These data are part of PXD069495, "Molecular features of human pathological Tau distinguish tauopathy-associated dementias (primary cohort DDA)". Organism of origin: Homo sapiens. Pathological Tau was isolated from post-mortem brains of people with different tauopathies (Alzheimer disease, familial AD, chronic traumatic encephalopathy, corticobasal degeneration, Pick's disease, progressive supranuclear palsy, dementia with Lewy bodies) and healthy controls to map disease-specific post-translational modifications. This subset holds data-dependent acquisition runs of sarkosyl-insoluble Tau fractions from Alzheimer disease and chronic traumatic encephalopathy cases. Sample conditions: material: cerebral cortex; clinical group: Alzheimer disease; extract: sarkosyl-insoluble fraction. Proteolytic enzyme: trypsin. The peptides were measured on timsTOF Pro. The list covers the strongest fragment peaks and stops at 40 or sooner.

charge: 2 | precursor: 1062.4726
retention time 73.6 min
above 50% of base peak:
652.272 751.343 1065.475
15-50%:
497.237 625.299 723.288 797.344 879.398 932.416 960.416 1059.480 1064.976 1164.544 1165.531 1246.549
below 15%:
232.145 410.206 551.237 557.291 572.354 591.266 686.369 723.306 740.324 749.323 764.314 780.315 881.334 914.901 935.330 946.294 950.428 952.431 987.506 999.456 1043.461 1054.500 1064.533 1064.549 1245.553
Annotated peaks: 652.272 y5, 751.343 y6, 1065.475 y8, 879.398 y7, 497.237 b5, 1059.480 b10, 797.344 b8, 1164.544 y9, 960.416 b9, 625.299 b6, 1246.549 b11 iso1, 932.416 a9, 723.288 b7-17, 740.324 b7, 1245.553 b11, 950.428 y16^2, 780.315 b8-17, 410.206 b4, 914.901 y15^2
Sequence: (-17.03)-QIANSQDGYVWQVTDM(+15.99)NR, probability 99%
Chemical formula: C90H134N26O32S | Precursor error: -3.4 ppm | Bonds covered: 12 of 17 | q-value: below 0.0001 | Source protein: RNA-binding protein RO60 (RO60, P10155) | Position in protein: 15-32 | Species: Homo sapiens | Precursor neutral mass: 2122.931 Da | Order not shown by the fragments: Q1-I2, T14-R18